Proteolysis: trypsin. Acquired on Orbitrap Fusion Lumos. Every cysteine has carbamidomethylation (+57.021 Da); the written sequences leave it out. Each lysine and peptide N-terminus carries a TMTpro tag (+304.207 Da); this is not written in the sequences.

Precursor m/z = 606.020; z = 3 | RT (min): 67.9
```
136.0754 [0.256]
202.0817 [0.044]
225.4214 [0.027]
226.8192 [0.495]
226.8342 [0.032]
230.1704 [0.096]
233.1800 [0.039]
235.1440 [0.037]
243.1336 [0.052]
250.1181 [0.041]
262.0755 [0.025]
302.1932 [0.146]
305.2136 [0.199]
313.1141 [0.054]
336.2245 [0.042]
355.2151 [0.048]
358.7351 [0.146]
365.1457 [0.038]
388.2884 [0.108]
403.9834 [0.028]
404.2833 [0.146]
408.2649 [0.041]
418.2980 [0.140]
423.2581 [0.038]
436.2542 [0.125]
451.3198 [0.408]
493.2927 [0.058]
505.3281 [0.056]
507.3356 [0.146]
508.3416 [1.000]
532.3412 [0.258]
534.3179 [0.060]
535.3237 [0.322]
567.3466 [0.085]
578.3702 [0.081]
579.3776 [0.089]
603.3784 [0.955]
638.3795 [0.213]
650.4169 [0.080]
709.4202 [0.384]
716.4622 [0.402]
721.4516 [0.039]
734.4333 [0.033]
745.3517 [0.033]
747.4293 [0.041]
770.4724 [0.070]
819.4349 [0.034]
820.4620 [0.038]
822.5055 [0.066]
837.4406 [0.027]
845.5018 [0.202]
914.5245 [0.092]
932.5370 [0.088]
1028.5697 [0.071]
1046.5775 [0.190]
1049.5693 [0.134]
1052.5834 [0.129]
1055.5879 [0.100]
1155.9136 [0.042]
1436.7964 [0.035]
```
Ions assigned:
ion	m/z
imm(Y)	136.0754
int SN	202.0817
int IE	243.1336
tag ion	305.2136
int SNY	365.1457
b1	418.2980
y1	451.3198
y2	508.3416
b2	532.3412
b3	603.3784
b4	716.4622
y4	770.4724
b5	845.5018
b6-H2O	914.5245
b6	932.5370
b7-H2O	1028.5697
b7	1046.5775
Likeliest peptide: LNAIESNYVGK [near certain]
Modified residues: only the fixed ones
Formula: C69[13C]14H136N16[15N]4O24
Calculated mass: 1815.0387 Da
Bonds covered: 9 of 10
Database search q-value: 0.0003
Order not shown by the fragments: Y8-V9
Another precursor seems to contribute: VYAAIEAGDKAAAQK (4+, m/z 605.36): b2 567.3466, y2 579.3776, b3 638.3795, y3 650.4169, b4 709.4202, y4 721.4516, b5 822.5055